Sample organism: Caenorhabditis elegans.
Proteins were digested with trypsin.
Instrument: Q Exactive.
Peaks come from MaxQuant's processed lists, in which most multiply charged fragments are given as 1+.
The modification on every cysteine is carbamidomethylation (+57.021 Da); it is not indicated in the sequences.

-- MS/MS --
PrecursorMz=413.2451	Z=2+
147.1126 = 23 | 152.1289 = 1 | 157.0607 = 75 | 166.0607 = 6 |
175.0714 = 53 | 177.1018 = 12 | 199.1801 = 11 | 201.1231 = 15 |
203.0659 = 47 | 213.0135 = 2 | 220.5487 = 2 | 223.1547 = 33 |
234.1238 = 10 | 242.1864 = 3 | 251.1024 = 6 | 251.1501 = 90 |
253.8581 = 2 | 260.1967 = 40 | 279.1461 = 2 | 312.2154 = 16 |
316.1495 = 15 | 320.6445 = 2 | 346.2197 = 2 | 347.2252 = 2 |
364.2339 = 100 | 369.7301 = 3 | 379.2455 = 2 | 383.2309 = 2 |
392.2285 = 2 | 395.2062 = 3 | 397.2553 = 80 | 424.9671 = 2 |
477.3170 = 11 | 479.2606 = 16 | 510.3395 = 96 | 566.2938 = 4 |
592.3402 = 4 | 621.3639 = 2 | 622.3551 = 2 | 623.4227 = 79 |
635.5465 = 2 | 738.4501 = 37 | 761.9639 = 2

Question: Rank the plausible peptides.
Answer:
* SDIIHIK - very strong

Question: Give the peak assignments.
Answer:
147.1126: y1+
175.0714: a2+
203.0659: b2+
223.1547: int(IH-CO)
242.1864: y2-H2O+
251.1501: int(IH)
260.1967: y2+
312.2154: y5++
316.1495: b3+
364.2339: int(IIH)
369.7301: y6++
379.2455: y3-H2O+
397.2553: y3+
477.3170: int(IIHI)
479.2606: int(DIIH)
510.3395: y4+
566.2938: b5+
623.4227: y5+
738.4501: y6+